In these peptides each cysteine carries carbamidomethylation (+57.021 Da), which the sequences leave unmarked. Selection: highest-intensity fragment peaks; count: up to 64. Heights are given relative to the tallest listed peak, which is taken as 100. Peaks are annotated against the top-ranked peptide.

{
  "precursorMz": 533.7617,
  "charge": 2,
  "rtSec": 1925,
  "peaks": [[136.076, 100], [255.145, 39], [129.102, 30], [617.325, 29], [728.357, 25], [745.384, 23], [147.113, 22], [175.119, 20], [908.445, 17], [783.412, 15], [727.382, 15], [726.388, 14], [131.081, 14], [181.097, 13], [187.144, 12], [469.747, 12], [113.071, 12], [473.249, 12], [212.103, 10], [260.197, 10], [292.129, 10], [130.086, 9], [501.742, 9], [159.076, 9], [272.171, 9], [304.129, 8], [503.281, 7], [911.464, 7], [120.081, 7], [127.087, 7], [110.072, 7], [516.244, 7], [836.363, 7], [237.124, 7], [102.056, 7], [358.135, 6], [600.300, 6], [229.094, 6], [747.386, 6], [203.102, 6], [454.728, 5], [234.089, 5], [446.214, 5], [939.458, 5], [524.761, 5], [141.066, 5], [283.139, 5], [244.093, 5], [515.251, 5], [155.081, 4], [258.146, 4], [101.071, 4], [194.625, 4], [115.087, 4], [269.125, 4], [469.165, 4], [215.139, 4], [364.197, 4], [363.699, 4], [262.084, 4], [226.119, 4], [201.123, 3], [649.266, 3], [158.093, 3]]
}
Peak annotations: {"Q immonium": 101.071, "E immonium": 102.056, "y1-H2O": 129.102, "y1-NH3": 130.086, "a2": 131.081, "Y immonium": 136.076, "b2-H2O": 141.066, "y1": 147.113, "b2": 159.076, "int(NN)": 229.094, "int(NE)": 244.093, "y2": 260.197, "int(YQ)": 292.129, "b3-H2O": 304.129, "int(NNE)": 358.135, "y7-NH3^2+": 446.214, "y7^2+": 454.728, "y4": 503.281, "prec-H2O^2+": 524.761, "y5-NH3": 600.300, "y5": 617.325, "y6-NH3": 728.357, "y6": 745.384, "y7": 908.445}
Candidates: {"GTYQNNELK": "99%"}
Precursor mass error: -0.2 ppm
Matched intensity: 53%
Bond coverage: 6 of 8
Source protein: Apolipoprotein B-100 (Apob, E9Q414)
Protein's organism: Mus musculus
Observed mass: 1065.509 Da
Probably co-isolated: GPGAGPGVGGPSR/2 at m/z 533.28, with b2 155.081, y1 175.119, b3 212.103, b4 283.139, y5 473.249, y8 726.388, y9 783.412, y11 911.464

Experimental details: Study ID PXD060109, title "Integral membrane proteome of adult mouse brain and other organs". Biological source: Mus musculus. Sample conditions: genotype: wild type; material: intestine; extract: integral membrane fraction (carbonate-extracted); time: adult. Cleavage enzyme: trypsin.